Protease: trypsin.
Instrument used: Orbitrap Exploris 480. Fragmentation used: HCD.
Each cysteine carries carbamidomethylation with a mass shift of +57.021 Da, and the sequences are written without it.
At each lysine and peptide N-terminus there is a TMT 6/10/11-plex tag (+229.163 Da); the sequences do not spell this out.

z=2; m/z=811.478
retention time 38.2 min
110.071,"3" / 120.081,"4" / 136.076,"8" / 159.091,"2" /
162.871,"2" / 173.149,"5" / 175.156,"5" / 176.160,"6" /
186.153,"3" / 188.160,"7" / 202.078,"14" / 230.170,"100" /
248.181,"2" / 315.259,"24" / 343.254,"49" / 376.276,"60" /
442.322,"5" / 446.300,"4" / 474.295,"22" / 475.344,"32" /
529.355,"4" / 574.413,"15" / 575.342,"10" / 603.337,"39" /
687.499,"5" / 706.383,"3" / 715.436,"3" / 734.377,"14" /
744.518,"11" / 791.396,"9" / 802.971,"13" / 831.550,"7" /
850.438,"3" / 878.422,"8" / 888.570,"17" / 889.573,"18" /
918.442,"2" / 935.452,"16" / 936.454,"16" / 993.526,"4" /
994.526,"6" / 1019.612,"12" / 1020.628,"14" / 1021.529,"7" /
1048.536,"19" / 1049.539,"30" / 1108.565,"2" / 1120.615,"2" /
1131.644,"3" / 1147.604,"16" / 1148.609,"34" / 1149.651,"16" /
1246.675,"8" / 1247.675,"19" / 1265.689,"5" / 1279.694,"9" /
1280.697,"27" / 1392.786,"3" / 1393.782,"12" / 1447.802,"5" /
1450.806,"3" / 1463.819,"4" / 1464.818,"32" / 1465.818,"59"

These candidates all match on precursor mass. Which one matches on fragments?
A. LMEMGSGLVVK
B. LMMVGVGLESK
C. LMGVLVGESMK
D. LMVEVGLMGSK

LMEMGSGLVVK, candidate A.

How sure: firm
Peak identities:
mz,ion
230.170,cleaved tag
315.259,a1+
343.254,b1+
376.276,y1+
446.300,a2+
474.295,b2+
475.344,y2+
574.413,y3+
575.342,a3+
603.337,b3+
687.499,y4+
706.383,a4+
734.377,b4+
744.518,y5+
791.396,b5+
831.550,y6+
888.570,y7+
889.573,y7+ isotope
935.452,b7+
936.454,b7+ isotope
1019.612,y8+
1048.536,b8+
1147.604,b9+
1246.675,b10+
1279.694,y10+